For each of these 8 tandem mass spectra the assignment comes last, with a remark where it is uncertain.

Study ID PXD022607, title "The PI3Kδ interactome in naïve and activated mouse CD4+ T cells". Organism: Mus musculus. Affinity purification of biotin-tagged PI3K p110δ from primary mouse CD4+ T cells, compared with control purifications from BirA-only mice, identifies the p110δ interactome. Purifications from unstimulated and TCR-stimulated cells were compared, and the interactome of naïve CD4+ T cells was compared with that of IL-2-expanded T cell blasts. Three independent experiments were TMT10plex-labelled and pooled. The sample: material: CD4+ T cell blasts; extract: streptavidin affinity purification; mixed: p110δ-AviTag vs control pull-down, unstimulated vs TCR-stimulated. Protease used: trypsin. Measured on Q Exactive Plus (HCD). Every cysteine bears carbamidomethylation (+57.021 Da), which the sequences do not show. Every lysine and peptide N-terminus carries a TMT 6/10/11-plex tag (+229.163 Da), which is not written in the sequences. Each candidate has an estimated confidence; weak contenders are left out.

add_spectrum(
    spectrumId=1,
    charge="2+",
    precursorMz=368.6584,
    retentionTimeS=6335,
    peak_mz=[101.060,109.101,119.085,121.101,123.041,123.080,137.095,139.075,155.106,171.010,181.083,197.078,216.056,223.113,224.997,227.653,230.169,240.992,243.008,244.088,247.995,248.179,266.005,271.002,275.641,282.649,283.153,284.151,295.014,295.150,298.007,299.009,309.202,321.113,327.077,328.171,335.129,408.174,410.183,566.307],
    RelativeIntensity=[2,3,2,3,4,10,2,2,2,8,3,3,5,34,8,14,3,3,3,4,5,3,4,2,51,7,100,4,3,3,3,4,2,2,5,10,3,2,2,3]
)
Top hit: no confident match

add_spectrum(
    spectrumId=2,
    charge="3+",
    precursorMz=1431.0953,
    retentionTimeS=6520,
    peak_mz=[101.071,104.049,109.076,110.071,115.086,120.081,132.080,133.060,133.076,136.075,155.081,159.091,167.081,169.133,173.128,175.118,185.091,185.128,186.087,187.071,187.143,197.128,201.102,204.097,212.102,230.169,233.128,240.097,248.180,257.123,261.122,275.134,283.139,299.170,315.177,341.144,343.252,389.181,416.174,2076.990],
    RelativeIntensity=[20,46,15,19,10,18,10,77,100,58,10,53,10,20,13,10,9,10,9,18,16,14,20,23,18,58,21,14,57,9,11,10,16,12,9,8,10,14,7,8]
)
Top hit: no reliable match

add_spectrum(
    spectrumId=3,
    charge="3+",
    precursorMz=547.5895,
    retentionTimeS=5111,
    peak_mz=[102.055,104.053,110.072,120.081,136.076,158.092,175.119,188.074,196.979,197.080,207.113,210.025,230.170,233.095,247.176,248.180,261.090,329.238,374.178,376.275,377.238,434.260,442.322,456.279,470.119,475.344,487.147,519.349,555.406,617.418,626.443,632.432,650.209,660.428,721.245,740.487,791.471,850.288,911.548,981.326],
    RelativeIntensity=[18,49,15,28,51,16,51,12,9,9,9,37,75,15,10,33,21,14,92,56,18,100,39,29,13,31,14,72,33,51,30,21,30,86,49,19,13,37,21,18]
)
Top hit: no confident match

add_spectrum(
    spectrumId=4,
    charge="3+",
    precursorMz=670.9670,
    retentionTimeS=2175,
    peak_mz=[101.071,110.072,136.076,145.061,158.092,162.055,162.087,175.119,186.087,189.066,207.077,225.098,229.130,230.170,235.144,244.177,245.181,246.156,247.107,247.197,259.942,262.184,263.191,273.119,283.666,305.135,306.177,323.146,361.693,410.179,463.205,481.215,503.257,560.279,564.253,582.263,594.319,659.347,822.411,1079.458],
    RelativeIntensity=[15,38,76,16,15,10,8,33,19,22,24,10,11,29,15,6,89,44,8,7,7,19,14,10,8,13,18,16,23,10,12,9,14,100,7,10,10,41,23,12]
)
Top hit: no reliable match

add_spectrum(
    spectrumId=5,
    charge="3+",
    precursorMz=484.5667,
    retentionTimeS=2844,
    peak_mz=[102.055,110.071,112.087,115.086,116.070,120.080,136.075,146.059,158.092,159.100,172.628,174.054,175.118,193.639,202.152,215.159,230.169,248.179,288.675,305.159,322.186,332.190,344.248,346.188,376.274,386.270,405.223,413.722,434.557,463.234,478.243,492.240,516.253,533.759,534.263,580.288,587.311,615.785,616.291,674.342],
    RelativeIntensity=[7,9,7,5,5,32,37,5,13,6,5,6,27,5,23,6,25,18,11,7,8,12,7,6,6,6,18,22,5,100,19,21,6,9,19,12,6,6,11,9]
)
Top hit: no peptide assigned

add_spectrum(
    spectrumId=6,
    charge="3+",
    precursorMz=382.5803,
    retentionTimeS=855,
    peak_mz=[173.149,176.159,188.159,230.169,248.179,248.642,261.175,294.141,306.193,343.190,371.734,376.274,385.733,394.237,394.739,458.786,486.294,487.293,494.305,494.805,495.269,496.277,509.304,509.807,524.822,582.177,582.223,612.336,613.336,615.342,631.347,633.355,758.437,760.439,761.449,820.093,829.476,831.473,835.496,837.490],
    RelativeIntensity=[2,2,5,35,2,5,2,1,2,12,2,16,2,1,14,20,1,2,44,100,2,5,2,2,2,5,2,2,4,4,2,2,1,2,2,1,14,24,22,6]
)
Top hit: no peptide assigned

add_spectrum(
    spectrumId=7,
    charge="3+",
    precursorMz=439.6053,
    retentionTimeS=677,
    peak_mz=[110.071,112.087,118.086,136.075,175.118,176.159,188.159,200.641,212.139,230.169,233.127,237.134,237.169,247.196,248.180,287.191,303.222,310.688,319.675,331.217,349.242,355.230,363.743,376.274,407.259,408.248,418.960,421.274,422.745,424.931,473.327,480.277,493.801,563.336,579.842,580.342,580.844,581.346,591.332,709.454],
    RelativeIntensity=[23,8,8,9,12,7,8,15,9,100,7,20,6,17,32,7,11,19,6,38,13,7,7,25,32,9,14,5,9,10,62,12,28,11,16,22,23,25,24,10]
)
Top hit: TPYPRPK
Confidence in the match: uncertain
Annotated peaks:
y1 376.27
y2 473.33
y2²⁺ 237.17
y4²⁺ 363.74
y6²⁺ 493.80
b1 331.22
b3 591.33
b5²⁺ 422.75
y4-NH3 709.45
y4-NH3²⁺ 355.23
a1 303.22
a3 563.34
imm. R-NH3 112.09
imm. Y 136.08
intact tag 230.17

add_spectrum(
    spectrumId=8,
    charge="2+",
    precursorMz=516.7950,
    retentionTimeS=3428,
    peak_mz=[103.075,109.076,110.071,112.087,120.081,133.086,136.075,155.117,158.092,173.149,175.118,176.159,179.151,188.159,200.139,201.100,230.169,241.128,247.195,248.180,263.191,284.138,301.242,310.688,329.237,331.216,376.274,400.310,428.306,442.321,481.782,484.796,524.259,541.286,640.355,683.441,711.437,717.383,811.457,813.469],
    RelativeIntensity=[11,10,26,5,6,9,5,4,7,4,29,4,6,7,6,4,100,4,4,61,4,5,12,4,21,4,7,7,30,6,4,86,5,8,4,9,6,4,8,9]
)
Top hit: unknown